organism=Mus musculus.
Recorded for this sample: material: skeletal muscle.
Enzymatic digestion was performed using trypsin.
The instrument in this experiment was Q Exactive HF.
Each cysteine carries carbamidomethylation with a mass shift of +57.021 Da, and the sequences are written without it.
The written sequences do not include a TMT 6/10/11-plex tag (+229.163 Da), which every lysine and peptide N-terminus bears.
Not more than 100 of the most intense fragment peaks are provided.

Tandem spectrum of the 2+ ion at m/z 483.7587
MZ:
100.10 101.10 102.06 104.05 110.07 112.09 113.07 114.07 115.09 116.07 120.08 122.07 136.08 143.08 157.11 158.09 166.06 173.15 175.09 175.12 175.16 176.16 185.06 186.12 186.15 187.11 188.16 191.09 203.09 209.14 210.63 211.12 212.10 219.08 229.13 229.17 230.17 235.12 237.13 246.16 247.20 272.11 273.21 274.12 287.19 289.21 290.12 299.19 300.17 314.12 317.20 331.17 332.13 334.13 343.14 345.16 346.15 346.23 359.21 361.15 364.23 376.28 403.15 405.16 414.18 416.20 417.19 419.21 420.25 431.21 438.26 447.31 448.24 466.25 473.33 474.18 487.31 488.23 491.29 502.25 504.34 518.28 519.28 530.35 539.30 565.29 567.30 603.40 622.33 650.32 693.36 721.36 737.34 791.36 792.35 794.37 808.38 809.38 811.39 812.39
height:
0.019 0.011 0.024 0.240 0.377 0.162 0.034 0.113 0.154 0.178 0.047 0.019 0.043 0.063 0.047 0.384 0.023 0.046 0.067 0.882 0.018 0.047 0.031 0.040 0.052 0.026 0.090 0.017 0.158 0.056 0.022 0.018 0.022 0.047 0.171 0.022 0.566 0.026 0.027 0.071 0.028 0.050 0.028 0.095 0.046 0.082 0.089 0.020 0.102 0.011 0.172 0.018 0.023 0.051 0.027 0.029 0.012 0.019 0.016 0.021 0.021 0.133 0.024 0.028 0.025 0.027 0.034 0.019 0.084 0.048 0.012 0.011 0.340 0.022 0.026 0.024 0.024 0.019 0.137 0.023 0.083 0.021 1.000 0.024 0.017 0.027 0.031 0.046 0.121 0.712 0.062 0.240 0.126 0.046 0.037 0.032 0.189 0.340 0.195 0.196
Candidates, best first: {"SMAMAAR": "99%"}
PTMs: only the fixed ones
Molecular formula: C36[13C]4H72N11[15N]O11S2
Theoretical neutral mass: 965.4989 Da
Mass error: +4.0 ppm
Taxon: Mus musculus
Residues the ladder does not order: none
Interpreted peaks: 104.05: immonium M; 112.09: immonium R-NH3; 115.09: internal AA-CO; 143.08: internal AA; 157.11: y1-H2O; 158.09: y1-NH3; 175.09: internal MA-CO; 175.12: y1; 203.09: internal MA; 229.13: y2-NH3; 230.17: intact tag; 246.16: y2; 274.12: internal AMA; 289.21: a1; 300.17: y3-NH3; 317.20: b1; 334.13: internal MAM; 345.16: internal AMAA; 405.16: internal MAMA; 420.25: a2; 431.21: y4-NH3; 448.24: b2; 491.29: a3; 502.25: y5-NH3; 519.28: b3; 622.33: a4; 650.32: b4; 693.36: a5; 721.36: b5